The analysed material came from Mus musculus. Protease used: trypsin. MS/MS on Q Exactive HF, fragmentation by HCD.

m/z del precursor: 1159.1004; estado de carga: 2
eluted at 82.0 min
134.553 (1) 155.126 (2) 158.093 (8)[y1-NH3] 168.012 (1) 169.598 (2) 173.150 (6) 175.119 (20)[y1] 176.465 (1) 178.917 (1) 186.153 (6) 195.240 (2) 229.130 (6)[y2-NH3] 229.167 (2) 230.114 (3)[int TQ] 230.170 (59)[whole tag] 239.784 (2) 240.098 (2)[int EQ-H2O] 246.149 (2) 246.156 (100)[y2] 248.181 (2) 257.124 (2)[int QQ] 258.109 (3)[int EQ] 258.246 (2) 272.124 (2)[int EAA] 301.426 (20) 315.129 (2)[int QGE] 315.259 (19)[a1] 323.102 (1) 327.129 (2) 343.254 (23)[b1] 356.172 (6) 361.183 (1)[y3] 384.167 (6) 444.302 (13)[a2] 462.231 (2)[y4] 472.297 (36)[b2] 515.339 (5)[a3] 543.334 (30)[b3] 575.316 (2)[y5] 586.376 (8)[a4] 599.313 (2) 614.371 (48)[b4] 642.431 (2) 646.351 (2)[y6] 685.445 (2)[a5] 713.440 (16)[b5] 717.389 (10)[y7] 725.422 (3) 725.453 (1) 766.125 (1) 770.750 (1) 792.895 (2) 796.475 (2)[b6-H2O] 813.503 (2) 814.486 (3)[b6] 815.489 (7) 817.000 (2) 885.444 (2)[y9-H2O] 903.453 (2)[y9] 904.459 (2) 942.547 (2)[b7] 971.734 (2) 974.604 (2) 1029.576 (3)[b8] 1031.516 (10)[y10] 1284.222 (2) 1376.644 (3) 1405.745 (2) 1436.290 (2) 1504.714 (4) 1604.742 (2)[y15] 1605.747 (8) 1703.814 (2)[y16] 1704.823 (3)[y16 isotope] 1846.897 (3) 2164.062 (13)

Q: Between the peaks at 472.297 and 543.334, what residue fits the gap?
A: The gap amounts to 71.037; the matching residue is alanine (A) at residue mass 71.037.

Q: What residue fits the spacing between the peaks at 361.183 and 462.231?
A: The interval measures 101.048 and matches threonine (T), residue mass 101.048.

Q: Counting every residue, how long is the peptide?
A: 20 residues in total.

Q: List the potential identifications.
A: {"(+229.16)-LEAAVTQSEQQGEAALTDAR": "very high"}

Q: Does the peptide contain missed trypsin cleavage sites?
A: Count: 0.